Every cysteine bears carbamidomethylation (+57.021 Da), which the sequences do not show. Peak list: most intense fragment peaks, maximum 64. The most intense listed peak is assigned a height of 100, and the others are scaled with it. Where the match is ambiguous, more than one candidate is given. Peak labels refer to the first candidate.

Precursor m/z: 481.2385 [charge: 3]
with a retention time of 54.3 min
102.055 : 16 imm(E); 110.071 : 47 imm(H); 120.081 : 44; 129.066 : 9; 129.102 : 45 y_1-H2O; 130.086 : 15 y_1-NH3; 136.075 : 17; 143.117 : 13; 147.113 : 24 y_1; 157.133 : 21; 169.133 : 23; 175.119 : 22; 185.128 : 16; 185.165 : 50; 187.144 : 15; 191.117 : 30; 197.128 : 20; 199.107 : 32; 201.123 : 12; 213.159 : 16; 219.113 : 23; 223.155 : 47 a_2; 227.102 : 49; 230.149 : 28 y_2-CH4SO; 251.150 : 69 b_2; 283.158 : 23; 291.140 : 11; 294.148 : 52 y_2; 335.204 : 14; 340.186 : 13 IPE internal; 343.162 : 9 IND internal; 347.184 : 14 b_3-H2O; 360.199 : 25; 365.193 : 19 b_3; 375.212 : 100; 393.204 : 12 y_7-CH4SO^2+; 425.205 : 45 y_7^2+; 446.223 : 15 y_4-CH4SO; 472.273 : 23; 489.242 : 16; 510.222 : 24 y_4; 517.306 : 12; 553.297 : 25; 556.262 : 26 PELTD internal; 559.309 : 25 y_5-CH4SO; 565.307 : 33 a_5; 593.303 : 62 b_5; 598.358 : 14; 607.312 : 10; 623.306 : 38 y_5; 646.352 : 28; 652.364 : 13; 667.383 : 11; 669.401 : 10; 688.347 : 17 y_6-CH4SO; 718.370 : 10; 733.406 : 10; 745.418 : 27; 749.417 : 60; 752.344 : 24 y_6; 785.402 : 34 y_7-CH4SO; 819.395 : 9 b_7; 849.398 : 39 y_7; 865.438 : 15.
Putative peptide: HINDIPELTDM(+15.99)K (prob. 99%)
PTMs: oxidation on M11; Formula: C61H100N16O22S; Mass error: +1.2 ppm; Cleavages seen: 8 of 11; Observed mass: 1440.694 Da

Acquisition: organism=Marchantia polymorpha. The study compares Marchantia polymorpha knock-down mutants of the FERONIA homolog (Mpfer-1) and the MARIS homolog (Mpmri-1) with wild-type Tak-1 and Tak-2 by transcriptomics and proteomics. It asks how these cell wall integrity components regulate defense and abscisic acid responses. Sample conditions: run type: fraction series; material: thallus with rhizoids; pooled conditions: Tak-1, Tak-2, Mpfer-1, Mpmri-1; extract: strong cation exchange fractionation; fraction: SCX fraction 7. The peptides come from proteins digested with trypsin. Setup: Q Exactive Plus, HCD.